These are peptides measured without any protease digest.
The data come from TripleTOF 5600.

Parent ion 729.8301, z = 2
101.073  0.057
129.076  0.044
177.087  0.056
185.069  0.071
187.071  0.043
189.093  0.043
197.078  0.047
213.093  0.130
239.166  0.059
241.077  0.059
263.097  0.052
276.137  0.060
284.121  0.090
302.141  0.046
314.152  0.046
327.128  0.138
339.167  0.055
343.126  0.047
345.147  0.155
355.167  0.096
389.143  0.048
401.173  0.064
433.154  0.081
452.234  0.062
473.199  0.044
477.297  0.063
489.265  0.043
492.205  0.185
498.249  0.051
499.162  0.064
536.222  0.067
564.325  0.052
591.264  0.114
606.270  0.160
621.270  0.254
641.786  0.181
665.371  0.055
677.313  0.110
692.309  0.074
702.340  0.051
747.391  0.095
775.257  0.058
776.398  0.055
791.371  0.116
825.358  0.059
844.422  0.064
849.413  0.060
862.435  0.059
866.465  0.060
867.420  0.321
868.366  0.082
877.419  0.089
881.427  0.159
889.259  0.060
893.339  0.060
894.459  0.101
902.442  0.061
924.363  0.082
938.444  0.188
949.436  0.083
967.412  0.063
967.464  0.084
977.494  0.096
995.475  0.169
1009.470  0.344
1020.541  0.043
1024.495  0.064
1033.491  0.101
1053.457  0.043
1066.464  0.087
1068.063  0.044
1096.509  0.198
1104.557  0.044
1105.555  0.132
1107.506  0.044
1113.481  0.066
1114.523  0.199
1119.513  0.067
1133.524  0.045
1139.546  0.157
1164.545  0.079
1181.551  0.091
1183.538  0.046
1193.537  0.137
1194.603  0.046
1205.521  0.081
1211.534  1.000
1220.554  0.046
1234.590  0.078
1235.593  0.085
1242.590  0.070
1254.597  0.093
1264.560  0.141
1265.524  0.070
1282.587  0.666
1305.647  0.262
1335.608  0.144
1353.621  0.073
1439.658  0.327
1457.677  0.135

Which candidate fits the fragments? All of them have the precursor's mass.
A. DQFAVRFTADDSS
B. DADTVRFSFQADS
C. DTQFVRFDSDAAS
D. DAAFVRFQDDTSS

C

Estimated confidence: 0.99
Ion assignments: 1211.534 (b10); 1282.587 (b11); 1009.470 (b8); 1114.523 (y10); 1096.509 (b9); 492.205 (b4); 641.786 (b11(2+)); 606.270 (b10(2+)); 345.147 (b3); 1335.608 (b12-H2O); 1264.560 (b11-H2O); 327.128 (b3-H2O); 1193.537 (b10-H2O); 591.264 (b5); 677.313 (b12(2+)); 894.459 (b7); 747.391 (b6); 1254.597 (a11); 877.419 (b7-NH3); 967.464 (y9); 949.436 (y9-H2O); 868.366 (y8); 1353.621 (b12); 1265.524 (b11-NH3); 1242.590 (y11); 866.465 (a7); 276.137 (internal-QF); 101.073 (imm(Q)); 177.087 (y2); 1183.538 (a10); 189.093 (a2); 187.071 (internal-DA)